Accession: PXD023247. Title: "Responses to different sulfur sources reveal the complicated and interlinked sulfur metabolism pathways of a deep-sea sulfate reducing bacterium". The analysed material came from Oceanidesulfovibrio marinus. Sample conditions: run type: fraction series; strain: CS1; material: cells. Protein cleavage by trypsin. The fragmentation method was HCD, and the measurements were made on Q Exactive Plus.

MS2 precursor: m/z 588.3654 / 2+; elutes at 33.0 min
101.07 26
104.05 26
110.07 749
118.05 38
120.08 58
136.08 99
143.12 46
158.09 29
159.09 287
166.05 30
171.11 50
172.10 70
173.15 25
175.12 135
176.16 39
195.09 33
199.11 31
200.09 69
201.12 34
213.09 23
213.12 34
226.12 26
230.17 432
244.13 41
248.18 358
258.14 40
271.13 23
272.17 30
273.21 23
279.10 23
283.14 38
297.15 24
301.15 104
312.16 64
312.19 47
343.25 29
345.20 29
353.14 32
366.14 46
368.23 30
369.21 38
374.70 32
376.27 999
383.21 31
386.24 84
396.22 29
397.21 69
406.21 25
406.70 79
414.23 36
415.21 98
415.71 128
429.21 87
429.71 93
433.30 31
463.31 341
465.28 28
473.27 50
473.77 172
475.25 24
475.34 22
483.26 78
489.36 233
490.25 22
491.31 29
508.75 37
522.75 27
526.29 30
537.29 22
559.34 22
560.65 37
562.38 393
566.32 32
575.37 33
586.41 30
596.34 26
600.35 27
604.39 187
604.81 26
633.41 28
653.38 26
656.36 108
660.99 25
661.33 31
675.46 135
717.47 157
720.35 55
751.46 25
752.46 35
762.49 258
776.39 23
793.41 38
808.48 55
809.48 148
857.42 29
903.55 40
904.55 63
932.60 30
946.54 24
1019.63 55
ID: SGVGLSIVSK(tmt)
Match probability: 99%
Other possibilities: none
PTMs: a TMT 6/10/11-plex tag on K10; Calculated monoisotopic mass: 1174.7124 Da; Precursor error: +3.2 ppm; Intensity explained: 36%; Protein: LysR family transcriptional regulator (DQK91_15985, A0A6P1ZDB4); Protein positions: 235-244
Peak assignments: 376.27 = y1 | 230.17 = intact tag | 562.38 = y3 | 463.31 = y2 | 762.49 = y5 | 675.46 = y4 | 301.15 = b4 | 386.24 = a5 | 483.26 = b6-H2O | 244.13 = b3 | 258.14 = internal-GLS | 283.14 = b4-H2O | 414.23 = b5 | 932.60 = y7 | 396.22 = b5-H2O | 226.12 = b3-H2O | 596.34 = b7-H2O